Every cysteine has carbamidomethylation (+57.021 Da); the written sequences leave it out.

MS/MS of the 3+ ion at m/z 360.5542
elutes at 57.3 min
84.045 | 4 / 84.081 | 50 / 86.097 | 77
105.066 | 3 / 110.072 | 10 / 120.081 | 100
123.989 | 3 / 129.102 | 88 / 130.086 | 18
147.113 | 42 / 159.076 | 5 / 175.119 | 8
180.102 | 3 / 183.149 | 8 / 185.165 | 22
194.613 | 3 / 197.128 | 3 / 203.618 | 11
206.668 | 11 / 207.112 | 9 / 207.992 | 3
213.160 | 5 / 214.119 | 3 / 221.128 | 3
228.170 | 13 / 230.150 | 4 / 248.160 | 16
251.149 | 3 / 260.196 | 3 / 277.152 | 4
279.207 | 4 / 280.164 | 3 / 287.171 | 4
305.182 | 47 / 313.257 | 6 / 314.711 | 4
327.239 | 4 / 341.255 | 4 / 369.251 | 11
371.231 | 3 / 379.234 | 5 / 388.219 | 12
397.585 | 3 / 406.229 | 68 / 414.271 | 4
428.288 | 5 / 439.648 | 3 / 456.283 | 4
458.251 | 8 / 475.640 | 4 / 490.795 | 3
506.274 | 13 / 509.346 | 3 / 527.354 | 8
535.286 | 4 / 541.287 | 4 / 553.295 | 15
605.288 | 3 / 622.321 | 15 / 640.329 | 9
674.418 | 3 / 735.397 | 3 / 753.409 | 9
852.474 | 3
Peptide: VKVLSFTGTK
How sure: firm
Close rivals: none found
PTMs: none; Formula: C50H86N12O14; Calculated monoisotopic mass: 1078.6386 Da; Precursor mass error: +2.0 ppm; Explained intensity: 82%; Bonds covered: 9 of 9; Protein: ATP-dependent RNA helicase DHX8 (DHX8, Q14562); Location: 321-330; Taxon: Homo sapiens; Residues whose order the peaks leave open: none
Interpreted peaks: 147.113 -> y(1) +K | 248.160 -> y(2) +T | 305.182 -> y(3) +G | 406.229 -> y(4) +T | 203.618 -> y(4)^2 | 553.295 -> y(5) +F | 277.152 -> y(5)^2 | 640.329 -> y(6) +S | 753.409 -> y(7) +L | 852.474 -> y(8) +V | 490.795 -> y(9)^2 +K | 228.170 -> b(2) +VK | 327.239 -> b(3) +V | 527.354 -> b(5) +LS | 674.418 -> b(6) +F | 129.102 -> y(1)-H2O | 130.086 -> y(1)-NH3 | 230.150 -> y(2)-H2O | 287.171 -> y(3)-H2O | 388.219 -> y(4)-H2O | 194.613 -> y(4)-H2O^2 | 535.286 -> y(5)-H2O | 622.321 -> y(6)-H2O | 735.397 -> y(7)-H2O | 509.346 -> b(5)-H2O | 379.234 -> b(7)-H2O^2 | 159.076 -> int(TG) | 185.165 -> int(VL-CO) | 213.160 -> int(VL) | 341.255 -> int(KVL) | 428.288 -> int(KVLS) | 84.081 -> imm. K-NH3 | 86.097 -> imm. L/I | 120.081 -> imm. F

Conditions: Source organism: Homo sapiens. Sample conditions: strain: HEK293T; material: cells. Digestion was done with trypsin. MS/MS fragmentation: HCD.